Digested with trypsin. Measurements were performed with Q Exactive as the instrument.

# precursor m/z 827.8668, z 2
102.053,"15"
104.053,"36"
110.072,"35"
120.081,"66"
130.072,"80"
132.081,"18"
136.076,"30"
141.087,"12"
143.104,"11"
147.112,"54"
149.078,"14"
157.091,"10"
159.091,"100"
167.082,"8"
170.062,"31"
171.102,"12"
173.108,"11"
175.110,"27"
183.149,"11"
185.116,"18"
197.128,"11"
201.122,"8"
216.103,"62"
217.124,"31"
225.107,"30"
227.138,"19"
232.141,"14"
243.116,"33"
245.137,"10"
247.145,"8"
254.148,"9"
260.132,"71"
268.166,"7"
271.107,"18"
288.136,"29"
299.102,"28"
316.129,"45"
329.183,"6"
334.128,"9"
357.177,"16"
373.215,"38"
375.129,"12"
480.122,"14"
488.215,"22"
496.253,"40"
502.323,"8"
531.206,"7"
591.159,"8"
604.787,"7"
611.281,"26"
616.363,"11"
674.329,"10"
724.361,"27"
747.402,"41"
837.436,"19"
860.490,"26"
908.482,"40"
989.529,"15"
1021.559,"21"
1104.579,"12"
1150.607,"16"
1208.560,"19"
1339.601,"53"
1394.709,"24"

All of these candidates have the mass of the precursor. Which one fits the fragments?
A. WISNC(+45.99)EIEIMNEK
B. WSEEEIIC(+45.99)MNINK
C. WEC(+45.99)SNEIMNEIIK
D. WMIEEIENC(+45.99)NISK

WEC(+45.99)SNEIMNEIIK, candidate C. Looking at matched b and y ions, we get 1 for A, 1 for B, 8 for C and 1 for D.

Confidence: 0.99
Peak annotations:
imm. E: 102.053
imm. M: 104.053
y1: 147.112
imm. W: 159.091
a2: 288.136
b2: 316.129
NEI internal: 357.177
MNE internal: 375.129
EC(+45.99)SN internal: 480.122
NEIM internal: 488.215
y4: 502.323
y5: 616.363
y6: 747.402
y7: 860.490
y8: 989.529
y11: 1339.601